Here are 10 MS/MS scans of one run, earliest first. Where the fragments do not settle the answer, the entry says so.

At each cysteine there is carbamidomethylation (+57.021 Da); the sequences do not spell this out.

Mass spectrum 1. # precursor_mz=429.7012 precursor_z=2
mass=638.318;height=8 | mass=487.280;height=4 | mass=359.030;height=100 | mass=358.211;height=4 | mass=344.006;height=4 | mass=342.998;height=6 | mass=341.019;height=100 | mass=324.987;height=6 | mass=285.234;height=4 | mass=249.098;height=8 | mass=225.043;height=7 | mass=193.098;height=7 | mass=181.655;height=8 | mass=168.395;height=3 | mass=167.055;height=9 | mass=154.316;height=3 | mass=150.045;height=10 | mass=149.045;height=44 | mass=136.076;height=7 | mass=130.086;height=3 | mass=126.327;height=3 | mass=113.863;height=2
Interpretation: GYSSTSTR
Assignment confidence: 50%
Explained peaks:
* 136.076 = immonium Y
* 193.098 = a2
* 638.318 = y6

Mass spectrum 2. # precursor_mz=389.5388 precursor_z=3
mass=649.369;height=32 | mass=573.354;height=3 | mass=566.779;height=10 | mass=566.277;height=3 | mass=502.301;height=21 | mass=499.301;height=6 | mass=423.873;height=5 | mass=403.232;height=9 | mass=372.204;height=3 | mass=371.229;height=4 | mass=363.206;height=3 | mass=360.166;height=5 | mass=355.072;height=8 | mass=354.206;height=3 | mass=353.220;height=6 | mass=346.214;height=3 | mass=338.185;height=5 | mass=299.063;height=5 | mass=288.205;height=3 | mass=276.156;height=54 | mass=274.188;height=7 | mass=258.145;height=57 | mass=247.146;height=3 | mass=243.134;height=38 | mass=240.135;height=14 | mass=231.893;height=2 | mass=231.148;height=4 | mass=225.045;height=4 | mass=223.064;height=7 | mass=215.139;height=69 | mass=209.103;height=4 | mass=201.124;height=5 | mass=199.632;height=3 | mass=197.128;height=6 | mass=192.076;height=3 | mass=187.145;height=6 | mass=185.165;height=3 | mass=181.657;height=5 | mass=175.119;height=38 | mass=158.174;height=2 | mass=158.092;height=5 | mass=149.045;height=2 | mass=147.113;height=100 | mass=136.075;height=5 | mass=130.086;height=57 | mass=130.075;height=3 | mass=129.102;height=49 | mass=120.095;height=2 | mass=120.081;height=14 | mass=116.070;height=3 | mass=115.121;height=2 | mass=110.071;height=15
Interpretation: not identified

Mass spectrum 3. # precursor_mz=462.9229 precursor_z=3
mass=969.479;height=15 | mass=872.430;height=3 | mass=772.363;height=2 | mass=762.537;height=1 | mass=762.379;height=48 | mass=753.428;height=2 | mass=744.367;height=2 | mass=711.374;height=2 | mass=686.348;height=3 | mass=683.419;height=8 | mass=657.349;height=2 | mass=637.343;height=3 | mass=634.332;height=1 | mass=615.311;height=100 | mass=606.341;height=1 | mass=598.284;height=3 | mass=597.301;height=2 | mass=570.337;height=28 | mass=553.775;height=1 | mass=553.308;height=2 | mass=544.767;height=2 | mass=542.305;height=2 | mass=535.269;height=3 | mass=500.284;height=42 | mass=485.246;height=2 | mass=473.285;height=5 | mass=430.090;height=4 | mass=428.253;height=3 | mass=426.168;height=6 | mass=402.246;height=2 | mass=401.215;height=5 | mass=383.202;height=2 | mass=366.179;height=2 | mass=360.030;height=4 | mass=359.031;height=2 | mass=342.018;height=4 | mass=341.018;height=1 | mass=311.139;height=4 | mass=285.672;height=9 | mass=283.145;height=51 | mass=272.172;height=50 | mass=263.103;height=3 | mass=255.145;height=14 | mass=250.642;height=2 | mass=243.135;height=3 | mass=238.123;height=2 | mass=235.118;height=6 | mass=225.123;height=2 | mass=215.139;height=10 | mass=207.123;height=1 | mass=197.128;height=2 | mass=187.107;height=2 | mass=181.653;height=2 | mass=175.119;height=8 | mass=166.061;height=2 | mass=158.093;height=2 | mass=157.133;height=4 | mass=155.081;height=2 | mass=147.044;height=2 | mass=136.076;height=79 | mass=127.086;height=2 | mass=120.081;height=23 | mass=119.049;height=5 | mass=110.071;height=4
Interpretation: LGERPTVVCLSR
Assignment confidence: 55%
Explained peaks:
* 158.093 = y1-NH3
* 175.119 = y1
* 535.269 = y4
* 553.308 = b5
* 634.332 = y5
* 637.343 = y11^2
* 753.428 = b7
Probable co-eluting peptide: YFDVEPR/2 at m/z 463.22, with y2 272.172, b2 311.139, y3 401.215, b3 426.168, y4 500.284, y5 615.311, y6 762.379

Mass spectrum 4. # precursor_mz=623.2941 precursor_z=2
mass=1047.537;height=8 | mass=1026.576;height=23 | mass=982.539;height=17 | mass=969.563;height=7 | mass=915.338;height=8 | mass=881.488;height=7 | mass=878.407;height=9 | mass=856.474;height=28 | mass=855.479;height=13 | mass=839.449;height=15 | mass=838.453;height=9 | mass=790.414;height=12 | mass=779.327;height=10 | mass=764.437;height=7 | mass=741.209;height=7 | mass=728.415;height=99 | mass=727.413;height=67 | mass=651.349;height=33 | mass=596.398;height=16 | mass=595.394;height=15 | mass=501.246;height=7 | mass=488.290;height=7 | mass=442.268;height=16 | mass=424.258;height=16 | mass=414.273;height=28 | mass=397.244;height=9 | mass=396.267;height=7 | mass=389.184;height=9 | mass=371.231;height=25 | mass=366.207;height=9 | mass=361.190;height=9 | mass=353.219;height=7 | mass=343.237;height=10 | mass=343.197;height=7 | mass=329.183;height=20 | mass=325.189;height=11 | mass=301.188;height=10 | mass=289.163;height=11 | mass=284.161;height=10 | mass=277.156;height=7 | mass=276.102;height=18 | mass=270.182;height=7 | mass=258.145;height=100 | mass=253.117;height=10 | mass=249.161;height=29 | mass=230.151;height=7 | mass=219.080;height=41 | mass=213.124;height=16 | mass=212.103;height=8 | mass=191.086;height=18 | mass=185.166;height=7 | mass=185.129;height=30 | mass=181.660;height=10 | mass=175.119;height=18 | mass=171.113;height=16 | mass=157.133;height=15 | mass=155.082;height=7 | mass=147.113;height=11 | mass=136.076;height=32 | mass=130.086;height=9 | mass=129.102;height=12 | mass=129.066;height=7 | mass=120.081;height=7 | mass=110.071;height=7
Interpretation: none found

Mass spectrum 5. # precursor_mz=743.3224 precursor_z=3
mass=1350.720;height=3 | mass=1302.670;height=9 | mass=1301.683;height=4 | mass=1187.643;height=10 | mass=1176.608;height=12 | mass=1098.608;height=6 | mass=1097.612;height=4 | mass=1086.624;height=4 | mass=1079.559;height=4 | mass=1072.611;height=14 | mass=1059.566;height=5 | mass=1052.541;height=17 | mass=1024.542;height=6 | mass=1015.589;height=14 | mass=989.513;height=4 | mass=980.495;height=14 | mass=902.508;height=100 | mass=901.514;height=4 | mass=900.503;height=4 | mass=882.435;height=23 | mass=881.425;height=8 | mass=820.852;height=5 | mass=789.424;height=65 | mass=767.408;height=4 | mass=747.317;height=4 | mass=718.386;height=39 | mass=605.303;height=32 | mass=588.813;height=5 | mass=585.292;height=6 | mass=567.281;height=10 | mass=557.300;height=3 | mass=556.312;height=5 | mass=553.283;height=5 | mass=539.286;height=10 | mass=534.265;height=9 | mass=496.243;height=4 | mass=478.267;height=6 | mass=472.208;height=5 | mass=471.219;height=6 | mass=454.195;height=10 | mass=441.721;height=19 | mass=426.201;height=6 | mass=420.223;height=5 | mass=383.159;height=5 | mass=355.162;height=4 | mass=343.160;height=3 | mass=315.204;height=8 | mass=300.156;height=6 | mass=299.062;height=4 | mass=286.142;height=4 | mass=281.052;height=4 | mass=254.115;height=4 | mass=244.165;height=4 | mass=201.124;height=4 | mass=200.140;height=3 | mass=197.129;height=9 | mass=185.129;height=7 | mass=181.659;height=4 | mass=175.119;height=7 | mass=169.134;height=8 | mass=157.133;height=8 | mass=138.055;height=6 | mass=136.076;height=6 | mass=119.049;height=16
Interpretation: GTDGSAVFADSNGPHGMSSMFR
Assignment confidence: 60%
Explained peaks:
* 175.119 = y1
* 747.317 = y14^2
* 820.852 = y15^2
Probable co-eluting peptide: LADNGILAIANTGSR/2 at m/z 743.41, with b2 185.129, b3 300.156, y4 420.223, b5 471.219, y5 534.265, y6 605.303, y7 718.386, y8 789.424, y9 902.508, y10 1015.589, y11 1072.611, y13 1301.683

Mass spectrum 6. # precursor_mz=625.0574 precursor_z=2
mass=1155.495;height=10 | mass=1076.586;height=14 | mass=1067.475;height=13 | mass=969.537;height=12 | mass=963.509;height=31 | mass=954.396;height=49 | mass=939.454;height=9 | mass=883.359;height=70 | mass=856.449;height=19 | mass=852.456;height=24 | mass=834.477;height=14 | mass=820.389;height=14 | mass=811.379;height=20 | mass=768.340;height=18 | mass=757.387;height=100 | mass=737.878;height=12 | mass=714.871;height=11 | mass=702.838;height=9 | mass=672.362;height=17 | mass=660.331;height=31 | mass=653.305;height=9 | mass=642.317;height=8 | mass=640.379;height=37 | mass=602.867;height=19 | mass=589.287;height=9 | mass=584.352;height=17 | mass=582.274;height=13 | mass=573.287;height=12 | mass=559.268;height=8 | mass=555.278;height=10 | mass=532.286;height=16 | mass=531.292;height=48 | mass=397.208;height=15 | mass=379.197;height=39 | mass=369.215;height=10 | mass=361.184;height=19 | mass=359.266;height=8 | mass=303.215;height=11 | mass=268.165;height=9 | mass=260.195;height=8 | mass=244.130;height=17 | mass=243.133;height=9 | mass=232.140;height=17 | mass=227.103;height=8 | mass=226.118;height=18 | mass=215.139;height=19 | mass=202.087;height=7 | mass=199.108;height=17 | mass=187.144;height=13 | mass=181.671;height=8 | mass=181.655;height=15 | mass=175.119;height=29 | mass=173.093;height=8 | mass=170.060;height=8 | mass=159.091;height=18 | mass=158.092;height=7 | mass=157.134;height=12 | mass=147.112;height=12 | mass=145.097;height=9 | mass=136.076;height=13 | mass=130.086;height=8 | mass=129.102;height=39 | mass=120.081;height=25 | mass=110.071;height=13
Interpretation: none found
Several fragments fit a peptide of similar m/z: DRYFADDALSEDKLVPEGIEGR/4 at m/z 624.56, with y1 175.119, y2 232.140, y3 361.184, y5 531.292, b5 653.305, y6 660.331, y7 757.387, y8 856.449, b7 883.359, b8 954.396, y9 969.537, b9 1067.475

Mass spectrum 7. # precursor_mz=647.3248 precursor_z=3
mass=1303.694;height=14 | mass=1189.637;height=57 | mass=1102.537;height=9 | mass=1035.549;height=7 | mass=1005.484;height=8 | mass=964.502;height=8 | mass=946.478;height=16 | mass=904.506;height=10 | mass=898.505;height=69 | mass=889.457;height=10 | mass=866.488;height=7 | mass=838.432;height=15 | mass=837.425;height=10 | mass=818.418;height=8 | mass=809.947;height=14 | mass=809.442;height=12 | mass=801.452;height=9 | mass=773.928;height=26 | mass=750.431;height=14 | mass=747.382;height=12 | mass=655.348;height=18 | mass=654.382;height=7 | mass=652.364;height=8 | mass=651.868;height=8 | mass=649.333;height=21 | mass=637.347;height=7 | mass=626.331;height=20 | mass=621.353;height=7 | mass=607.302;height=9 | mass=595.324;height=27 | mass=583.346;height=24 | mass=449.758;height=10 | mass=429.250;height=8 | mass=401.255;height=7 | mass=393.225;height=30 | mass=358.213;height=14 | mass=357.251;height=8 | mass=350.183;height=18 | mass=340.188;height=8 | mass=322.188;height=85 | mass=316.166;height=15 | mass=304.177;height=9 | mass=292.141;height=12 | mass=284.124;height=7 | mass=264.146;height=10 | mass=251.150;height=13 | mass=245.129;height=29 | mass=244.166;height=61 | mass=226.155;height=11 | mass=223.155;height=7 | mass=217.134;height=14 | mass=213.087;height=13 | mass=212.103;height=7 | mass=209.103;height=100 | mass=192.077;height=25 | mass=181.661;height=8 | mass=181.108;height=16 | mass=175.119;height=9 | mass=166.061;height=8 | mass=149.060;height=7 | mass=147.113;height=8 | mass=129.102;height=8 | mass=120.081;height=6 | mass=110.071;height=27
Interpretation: MAKFEIPEGWMVQAFR
Assignment confidence: 45%
Explained peaks:
* 120.081 = immonium F
* 175.119 = y1
* 304.177 = y2-H2O
* 322.188 = y2
* 393.225 = y3
* 607.302 = b5
* 946.478 = b8

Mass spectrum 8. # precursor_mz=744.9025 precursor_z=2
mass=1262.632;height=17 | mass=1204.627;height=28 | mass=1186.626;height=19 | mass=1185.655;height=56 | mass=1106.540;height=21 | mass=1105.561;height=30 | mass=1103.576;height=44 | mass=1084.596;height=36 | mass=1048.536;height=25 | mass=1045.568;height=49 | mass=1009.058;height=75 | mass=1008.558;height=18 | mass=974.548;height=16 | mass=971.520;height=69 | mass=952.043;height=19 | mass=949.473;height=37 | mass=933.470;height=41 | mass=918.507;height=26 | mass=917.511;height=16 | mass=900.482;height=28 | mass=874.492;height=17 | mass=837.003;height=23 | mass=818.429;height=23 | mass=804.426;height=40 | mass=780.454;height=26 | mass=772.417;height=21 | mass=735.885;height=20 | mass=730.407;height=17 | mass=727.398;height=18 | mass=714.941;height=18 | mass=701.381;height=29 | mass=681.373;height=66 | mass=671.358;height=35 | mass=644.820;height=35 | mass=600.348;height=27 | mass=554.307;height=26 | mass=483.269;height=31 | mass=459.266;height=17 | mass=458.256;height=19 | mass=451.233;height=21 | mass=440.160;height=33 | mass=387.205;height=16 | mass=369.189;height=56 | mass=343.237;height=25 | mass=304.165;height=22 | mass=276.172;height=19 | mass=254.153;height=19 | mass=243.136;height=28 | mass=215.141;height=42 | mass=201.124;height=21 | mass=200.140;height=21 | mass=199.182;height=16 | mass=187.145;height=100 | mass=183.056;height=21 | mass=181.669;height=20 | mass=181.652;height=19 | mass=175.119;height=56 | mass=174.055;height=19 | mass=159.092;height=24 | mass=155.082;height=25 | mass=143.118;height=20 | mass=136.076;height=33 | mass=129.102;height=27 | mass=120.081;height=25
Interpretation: (+42.01)-MAKKSAVNASANVR
Assignment confidence: 20%
Other candidates: ARM(+15.99)RVTDVIAGQR [10%]
The fragments do not clearly separate these candidates.
Explained peaks (top candidate):
* 174.055 = b1
* 175.119 = y1
* 459.266 = y4
* 483.269 = b4-H2O
* 735.885 = parent-H2O^2

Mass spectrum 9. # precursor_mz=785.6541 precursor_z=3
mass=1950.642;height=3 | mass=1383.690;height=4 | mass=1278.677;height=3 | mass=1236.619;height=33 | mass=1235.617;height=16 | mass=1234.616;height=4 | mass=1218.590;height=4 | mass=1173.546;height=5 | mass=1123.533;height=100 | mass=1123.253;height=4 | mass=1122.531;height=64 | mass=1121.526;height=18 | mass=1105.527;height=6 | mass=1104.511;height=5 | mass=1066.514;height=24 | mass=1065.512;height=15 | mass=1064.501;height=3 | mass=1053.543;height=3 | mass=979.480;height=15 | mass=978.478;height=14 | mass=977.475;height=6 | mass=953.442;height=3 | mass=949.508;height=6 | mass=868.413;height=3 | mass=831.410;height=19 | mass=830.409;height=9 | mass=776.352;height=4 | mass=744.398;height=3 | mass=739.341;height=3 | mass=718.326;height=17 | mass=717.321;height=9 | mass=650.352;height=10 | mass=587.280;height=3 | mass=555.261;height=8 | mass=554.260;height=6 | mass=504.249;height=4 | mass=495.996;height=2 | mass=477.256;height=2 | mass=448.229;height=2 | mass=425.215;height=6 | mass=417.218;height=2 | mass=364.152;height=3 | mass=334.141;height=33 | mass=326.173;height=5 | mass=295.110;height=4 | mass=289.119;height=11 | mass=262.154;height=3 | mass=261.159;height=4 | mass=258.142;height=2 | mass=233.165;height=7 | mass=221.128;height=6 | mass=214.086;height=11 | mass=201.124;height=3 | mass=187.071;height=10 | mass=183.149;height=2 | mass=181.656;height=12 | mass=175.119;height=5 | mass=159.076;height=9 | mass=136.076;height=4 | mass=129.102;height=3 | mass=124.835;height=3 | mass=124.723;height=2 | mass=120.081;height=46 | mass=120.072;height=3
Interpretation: unassigned
Several fragments fit a peptide of similar m/z: DAFLGSFLYEYSR/2 at m/z 784.38, with y1 175.119, b2 187.071, b3 334.141, y3 425.215, b5 504.249, y4 554.260, y5 717.321, y6 830.409, y7 977.475, y8 1064.501, y9 1121.526, y10 1234.616

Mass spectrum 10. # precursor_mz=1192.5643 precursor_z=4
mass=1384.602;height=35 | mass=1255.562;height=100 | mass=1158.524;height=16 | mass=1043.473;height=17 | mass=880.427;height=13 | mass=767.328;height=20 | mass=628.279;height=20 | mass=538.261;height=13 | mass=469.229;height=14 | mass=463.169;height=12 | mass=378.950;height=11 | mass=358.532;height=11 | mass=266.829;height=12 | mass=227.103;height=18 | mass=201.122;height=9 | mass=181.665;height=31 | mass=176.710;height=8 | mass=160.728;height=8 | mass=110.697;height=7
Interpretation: none found

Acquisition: The specimen is from Mycobacterium tuberculosis H37Rv. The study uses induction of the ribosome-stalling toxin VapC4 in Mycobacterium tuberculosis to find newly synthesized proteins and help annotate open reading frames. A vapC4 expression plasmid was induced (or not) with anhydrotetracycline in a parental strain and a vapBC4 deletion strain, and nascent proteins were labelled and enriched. Digestion enzyme: trypsin. Data were collected on Orbitrap Eclipse.